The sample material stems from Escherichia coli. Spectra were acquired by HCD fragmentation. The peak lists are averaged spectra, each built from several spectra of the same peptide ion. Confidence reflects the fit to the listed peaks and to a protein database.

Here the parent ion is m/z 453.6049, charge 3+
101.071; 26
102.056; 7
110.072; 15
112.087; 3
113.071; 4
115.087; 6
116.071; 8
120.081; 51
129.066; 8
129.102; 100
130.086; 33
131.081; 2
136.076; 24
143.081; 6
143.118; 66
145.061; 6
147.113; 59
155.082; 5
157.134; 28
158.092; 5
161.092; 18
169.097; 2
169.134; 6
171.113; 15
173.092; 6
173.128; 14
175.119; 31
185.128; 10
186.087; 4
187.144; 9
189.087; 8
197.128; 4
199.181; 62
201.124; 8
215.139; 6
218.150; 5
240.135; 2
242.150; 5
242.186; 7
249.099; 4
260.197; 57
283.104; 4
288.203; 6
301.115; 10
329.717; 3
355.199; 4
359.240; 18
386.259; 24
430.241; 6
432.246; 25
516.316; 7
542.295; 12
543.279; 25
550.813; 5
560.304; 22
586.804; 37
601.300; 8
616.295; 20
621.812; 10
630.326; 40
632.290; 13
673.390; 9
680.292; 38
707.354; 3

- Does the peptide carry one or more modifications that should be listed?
  No modifications to list.

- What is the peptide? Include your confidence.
  GLKKGTTLQGDLK, 99%

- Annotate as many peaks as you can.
  129.10 y1-H2O+; 143.12 a2+; 147.11 y1+; 260.20 y2+; 130.09 y1-NH3+; 101.07 Q immonium; 543.28 y5-NH3+; 432.25 y4+; 560.30 y5+; 171.11 b2+; 542.30 y5-H2O+; 301.12 int(QGD); 673.39 y6+; 242.19 y2-H2O+

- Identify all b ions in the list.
  b2.

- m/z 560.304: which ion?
  That peak, m/z 560.304, is y5+: the last 5 residues (QGDLK), charge 1+.